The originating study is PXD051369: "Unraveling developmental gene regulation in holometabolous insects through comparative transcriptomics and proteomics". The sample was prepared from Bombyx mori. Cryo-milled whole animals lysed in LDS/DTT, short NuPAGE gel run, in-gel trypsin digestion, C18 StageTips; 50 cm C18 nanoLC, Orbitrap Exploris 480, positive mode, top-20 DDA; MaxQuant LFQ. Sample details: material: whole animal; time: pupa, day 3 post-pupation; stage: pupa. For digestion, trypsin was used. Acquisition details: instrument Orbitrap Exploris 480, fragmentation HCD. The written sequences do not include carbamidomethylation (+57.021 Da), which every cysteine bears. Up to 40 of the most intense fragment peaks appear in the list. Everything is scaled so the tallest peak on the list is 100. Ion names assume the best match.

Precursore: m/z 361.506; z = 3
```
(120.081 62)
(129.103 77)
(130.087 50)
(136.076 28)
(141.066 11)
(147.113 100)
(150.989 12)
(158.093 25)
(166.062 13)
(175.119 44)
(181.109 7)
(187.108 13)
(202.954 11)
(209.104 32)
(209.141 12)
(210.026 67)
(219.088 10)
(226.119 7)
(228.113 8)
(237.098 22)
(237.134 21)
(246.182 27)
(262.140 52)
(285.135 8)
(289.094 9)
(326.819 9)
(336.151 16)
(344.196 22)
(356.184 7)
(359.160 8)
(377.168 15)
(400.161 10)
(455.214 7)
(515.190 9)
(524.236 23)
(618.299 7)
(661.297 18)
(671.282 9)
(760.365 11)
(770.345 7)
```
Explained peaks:
- 120.081: imm(F)
- 129.103: y1-18
- 130.087: y1-17
- 147.113: y1
- 158.093: a2
- 181.109: internal AH-28
- 209.104: internal AH
- 209.141: internal HV-28
- 237.134: internal HV
- 262.140: y2
- 285.135: internal HF
- 359.160: y3-18
- 377.168: y3
- 400.161: internal HFD
- 515.190: internal HFDD
- 524.236: y4
- 661.297: y5
- 760.365: y6
Plausible peptides: {"NAHVHFDDK": "near certain, 99%"}
Share of listed intensity explained: 60%
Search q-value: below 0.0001